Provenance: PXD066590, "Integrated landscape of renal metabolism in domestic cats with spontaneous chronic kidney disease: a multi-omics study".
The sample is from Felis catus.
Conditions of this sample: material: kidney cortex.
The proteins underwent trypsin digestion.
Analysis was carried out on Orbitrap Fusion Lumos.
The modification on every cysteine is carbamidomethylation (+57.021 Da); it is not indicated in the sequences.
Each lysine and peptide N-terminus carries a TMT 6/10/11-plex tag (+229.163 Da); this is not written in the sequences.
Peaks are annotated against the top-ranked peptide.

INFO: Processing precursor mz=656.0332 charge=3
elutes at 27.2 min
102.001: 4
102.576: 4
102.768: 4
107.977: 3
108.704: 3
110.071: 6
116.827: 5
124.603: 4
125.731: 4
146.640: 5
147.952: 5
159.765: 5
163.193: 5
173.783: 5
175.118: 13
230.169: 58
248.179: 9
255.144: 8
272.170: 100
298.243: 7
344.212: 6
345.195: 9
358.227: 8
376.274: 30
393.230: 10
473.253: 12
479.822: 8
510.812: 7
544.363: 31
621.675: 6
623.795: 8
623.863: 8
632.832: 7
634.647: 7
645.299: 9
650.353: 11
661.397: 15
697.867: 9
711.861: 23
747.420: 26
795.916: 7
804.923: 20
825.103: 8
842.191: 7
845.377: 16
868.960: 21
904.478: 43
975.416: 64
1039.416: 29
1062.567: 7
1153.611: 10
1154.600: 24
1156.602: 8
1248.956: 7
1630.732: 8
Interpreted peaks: intact tag 230.169, b1 358.227, y1 376.274, b2 473.253, y5++ 479.822, y3 544.363, b4 645.299, p-NH3+++ 650.353, y8++ 661.397, b9++ 711.861, y10++ 747.420, b11++ 795.916, y11++ 804.923, b6 845.377
Likeliest peptide: QDGDEAYGKPAK
Estimated probability: 99%
Modified residues: only the fixed ones | Chemical formula: C78[13C]12H143N18[15N]3O27 | Monoisotopic mass: 1965.0776 Da | Precursor mass error: +0.1 ppm | Intensity explained: 35% | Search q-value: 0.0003